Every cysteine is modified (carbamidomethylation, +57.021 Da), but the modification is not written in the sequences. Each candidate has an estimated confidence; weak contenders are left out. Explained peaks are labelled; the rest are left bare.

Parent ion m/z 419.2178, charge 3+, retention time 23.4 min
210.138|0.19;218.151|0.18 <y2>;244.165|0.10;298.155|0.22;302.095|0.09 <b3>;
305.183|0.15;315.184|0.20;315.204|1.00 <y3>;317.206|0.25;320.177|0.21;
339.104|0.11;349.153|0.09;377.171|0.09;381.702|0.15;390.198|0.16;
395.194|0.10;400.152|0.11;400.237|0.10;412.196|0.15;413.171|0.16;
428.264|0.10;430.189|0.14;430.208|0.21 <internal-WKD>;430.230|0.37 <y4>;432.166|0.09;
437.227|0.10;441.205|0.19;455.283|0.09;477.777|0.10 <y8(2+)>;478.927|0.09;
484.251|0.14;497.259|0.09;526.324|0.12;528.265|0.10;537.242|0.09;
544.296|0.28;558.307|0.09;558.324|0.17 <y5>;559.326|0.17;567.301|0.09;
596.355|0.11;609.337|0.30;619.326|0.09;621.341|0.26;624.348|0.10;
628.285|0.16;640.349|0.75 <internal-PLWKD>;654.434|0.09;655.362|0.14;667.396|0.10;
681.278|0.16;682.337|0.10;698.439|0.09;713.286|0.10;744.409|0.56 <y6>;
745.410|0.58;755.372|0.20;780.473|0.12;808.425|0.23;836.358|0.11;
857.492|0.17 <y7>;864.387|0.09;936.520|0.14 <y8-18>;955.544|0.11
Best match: ADDPLWKDPAK
Posterior probability: 99%
Calculated mass: 1254.6245 Da
Error: +5.7 ppm
Bond coverage: 7 of 10
Order not shown by the fragments: A1-D3, A10-K11

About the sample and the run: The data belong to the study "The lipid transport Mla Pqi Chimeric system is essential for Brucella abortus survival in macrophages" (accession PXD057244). The sample analysed here came from Brucella abortus. The digestion used trypsin. The mass spectrometer used for acquisition was timsTOF Pro.